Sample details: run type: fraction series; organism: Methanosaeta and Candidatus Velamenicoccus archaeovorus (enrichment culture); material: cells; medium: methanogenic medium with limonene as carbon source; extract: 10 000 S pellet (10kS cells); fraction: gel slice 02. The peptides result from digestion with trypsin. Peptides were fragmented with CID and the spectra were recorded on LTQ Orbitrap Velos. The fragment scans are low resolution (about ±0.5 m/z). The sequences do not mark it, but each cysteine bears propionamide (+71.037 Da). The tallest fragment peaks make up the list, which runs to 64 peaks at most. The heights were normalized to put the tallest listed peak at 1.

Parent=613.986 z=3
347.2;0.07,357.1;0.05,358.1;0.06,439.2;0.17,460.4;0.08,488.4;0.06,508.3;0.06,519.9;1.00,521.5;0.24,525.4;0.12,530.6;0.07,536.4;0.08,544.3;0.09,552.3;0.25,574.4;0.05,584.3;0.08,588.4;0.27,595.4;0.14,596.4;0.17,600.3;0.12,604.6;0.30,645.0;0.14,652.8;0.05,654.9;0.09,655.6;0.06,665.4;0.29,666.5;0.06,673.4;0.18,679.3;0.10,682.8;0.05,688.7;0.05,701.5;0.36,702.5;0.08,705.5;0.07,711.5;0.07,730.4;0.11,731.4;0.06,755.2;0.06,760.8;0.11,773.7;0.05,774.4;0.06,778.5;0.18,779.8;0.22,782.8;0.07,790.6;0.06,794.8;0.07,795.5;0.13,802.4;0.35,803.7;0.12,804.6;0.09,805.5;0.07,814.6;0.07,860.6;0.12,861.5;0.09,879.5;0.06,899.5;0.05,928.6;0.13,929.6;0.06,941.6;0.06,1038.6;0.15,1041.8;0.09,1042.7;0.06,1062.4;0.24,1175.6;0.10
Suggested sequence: MEAVIEEPYILIYEK [secure, 99%]
Formula: C86H134N16O26S
Share of listed intensity explained: 51%
Cleavages seen: 11 of 14
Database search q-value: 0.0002
Stretches of unproven order: M1-E2, A3-V4, E14-K15
Fragment annotation:
439.2 → y3
519.9 → y8++
544.3 → b5
552.3 → y4
584.3 → y9++
588.4 → b10++
645.0 → b11++
665.4 → y5
666.5 → y5 isotope
673.4 → b6
701.5 → b12++
705.5 → y11++
778.5 → y6
782.8 → b13++
790.6 → y13++
802.4 → b7
899.5 → b8
941.6 → y7
1038.6 → y8
1062.4 → b9
1175.6 → b10